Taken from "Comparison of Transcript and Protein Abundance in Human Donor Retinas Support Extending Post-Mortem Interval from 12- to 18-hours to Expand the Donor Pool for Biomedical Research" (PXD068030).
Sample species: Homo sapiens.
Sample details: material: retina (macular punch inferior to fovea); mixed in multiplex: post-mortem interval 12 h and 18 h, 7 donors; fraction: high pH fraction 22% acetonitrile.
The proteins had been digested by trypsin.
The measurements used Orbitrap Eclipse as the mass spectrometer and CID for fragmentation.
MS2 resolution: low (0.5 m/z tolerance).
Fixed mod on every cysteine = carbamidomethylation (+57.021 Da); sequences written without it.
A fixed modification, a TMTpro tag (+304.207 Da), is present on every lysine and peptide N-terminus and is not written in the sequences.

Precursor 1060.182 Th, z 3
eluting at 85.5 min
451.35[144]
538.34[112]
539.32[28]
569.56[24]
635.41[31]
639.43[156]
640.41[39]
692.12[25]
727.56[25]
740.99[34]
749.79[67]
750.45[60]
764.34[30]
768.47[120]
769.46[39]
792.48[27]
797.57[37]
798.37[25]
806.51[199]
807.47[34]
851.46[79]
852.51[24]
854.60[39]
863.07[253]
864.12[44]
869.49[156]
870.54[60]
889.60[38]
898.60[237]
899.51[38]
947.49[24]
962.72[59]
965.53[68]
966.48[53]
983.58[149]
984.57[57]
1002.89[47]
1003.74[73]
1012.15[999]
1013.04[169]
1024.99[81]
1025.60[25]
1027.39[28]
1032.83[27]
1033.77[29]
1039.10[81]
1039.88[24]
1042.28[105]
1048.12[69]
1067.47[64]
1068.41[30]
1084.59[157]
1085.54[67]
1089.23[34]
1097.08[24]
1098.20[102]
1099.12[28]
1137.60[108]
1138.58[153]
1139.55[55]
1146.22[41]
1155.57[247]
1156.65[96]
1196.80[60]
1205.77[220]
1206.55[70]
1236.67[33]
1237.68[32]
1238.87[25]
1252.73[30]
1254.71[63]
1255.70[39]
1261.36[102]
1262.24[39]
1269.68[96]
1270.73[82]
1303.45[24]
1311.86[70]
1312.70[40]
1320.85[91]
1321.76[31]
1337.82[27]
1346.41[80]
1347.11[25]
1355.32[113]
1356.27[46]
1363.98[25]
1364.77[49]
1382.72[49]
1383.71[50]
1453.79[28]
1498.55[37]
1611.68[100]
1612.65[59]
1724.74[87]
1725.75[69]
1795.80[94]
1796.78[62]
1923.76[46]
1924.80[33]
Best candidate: NDDDSSEAMNDILAQVATNTETSK as its M+1 isotope - probable
PTMs: only the fixed ones
Explained intensity: 62%
Bond coverage: 17 of 23
Protein: AP-1 complex subunit gamma-1 (AP1G1, O43747)
Observed mass: 3177.524 Da (M+1 peak)
Residues the ladder does not order: N1-D4, S5-E7, A8-M9
Ions assigned: 1012.15: b16++ | 863.07: b13++ | 1205.77: b20++ | 806.51: b12++ | 1084.59: y7+ | 639.43: y3+ | 869.49: y5+ | 1138.58: b8+ or y8-NH3+ | 983.58: y6+ | 451.35: y1+ | 768.47: y4+ | 1355.32: b23-H2O++ | 538.34: y2+ | 1137.60: y8-H2O+ | 1098.20: b18++ | 1261.36: b21-H2O++ | 1611.68: b12+ | 1269.68: b9+ | 1795.80: b14+ | 1320.85: b22++ | 1724.74: b13+ | 1270.73: b9+ isotope | 1725.75: b13+ isotope | 965.53: y6-H2O+ | 1085.54: y7+ isotope | 1067.47: b7+ | 1254.71: y9+ | 1796.78: b14+ isotope | 750.45: y4-H2O+ | 870.54: y5+ isotope | 1612.65: b12+ isotope | 984.57: y6+ isotope | 1383.71: b10+ | 1382.72: y10+ | 1364.77: y10-H2O+ | 769.46: y4+ isotope | 640.41: y3+ isotope | 1255.70: y9+ isotope | 1498.55: b11+ | 1236.67: y9-H2O+ | 1068.41: b7+ isotope | 764.34: b4+ | 539.32: y2+ isotope | 1453.79: y11+